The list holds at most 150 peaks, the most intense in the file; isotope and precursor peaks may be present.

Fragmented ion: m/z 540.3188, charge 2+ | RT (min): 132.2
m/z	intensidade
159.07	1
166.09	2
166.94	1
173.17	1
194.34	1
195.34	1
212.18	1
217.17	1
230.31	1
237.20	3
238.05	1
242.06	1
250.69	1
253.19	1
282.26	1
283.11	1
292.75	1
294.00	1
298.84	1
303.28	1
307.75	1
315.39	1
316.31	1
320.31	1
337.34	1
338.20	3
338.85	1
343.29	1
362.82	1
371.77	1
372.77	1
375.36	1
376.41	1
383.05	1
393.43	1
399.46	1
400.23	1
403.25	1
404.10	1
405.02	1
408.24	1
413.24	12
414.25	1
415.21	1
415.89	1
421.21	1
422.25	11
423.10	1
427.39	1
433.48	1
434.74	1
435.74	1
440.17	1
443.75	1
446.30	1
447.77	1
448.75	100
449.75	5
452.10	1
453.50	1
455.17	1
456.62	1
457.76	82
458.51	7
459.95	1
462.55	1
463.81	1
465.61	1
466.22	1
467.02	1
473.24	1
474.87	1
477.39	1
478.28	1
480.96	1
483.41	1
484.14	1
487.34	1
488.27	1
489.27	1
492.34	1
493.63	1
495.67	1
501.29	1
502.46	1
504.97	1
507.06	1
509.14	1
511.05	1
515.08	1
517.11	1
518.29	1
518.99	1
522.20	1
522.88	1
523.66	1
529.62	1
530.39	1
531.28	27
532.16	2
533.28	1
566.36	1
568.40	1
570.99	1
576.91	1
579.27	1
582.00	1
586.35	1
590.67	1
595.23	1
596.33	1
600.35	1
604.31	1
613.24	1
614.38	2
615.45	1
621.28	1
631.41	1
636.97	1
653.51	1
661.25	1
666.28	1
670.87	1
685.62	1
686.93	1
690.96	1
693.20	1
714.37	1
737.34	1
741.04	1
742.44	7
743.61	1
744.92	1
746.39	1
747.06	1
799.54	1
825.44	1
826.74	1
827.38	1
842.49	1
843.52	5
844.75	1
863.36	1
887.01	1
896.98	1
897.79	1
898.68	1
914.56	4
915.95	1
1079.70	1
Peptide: (tmt)-LASLQTAF (99%)
Mods: a TMT 6/10/11-plex tag on the N-terminus; Molecular formula: C47[13C]4H83N10[15N]O14; Backbone bonds with an ion: 4 of 7; Protein's organism: Paratrimastix pyriformis; Precursor neutral mass: 1078.623 Da
Fragment matches:
- 166.09: y_1
- 237.20: y_2
- 338.20: y_3
- 531.28: precursor-H2O 2+
- 614.38: b_4
- 615.45: b_4 isotope
- 742.44: b_5
- 743.61: b_5 isotope
- 843.52: b_6
- 914.56: b_7

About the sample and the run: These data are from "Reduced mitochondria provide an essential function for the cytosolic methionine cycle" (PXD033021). Organism of origin: Paratrimastix pyriformis. Sample details: material: cells; tmt channels: differential centrifugation subcellular fractions (LOPIT). The protease here was trypsin. How were the spectra acquired? On Orbitrap Fusion, using CID. Expect fragment mass errors of up to 0.5 m/z.